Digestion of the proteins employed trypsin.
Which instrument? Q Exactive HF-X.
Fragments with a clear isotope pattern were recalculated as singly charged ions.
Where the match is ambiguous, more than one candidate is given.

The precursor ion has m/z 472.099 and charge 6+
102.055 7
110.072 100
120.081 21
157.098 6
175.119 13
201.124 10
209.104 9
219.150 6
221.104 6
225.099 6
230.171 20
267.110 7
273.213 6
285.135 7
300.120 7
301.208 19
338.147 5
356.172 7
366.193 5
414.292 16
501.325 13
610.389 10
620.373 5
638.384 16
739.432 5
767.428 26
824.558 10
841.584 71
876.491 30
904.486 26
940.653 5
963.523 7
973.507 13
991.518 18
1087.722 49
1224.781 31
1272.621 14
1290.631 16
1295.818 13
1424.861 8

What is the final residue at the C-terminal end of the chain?
R (arginine).

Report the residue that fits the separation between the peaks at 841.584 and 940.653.
The distance between the peaks is 99.069, which fits the residue mass of valine (V), 99.068.

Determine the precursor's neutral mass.
The calculation (m/z − 1.00728) × 6 returns 2826.550 Da.

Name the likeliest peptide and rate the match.
(+229.16)-AISHEHSPSDLEAHFVPLVK(+229.16)R
Reliability: 99%

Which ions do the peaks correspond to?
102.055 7 imm(E)
110.072 100 imm(H)
120.081 21 imm(F)
157.098 6 unassigned
175.119 13 y1
201.124 10 int IS
209.104 9 int AH
219.150 6 unassigned
221.104 6 unassigned
225.099 6 int SH
230.171 20 cleaved tag
267.110 7 int HE
273.213 6 a1
285.135 7 int HF
300.120 7 int PSD
301.208 19 b1
338.147 5 int EAH
356.172 7 int AHF
366.193 5 unassigned
414.292 16 b2
501.325 13 b3
610.389 10 a4
620.373 5 b4-H2O
638.384 16 b4
739.432 5 a5
767.428 26 b5
824.558 10 y5-NH3
841.584 71 y5
876.491 30 a6
904.486 26 b6
940.653 5 y6
963.523 7 a7
973.507 13 b7-H2O
991.518 18 b7
1087.722 49 y7
1224.781 31 y8
1272.621 14 b10-H2O
1290.631 16 b10
1295.818 13 y9
1424.861 8 y10

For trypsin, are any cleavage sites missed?
1 found, after K20.